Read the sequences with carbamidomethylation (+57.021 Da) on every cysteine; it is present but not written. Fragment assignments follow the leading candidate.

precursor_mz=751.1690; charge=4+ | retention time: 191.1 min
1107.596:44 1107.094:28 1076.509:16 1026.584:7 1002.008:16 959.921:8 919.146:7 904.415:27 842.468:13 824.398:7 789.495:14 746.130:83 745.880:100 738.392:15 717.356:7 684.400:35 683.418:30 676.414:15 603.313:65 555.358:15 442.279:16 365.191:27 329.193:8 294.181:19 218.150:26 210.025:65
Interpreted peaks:
329.19 y3
442.28 y4
555.36 y5
683.42 y6
1002.01 y18++
1107.09 y20++
738.39 y20+++
365.19 b3
676.41 b6
789.50 b7
1107.60 y20++ M+1
Possible peptides:
1. NLHLVVLPLDAHGRIDQDQALQLIGPR 0.90
Mods: none; Theoretical neutral mass: 3000.6621 Da; Mass error: -5.1 ppm; Backbone bonds with an ion: 8 of 26; Protein: Probable cysteine desulfurase (csdA, Q9Z408); Protein positions: 135-161; Species: Pseudomonas putida; Neutral mass: 3000.647 Da; Stretches of unproven order: N1-H3, L4-V6, P8-L9, D10-L21, G25-R27

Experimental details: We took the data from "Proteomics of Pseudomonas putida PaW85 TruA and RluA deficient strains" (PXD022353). The biological material was derived from Pseudomonas putida KT2440. Conditions of this sample: strain: PaW85 (KT2440 isogenic); material: whole cells; genotype: rluA deletion; medium: M9 glucose + casamino acids; time: mid-log phase. The digestion used trypsin. Instrument used: LTQ Orbitrap XL.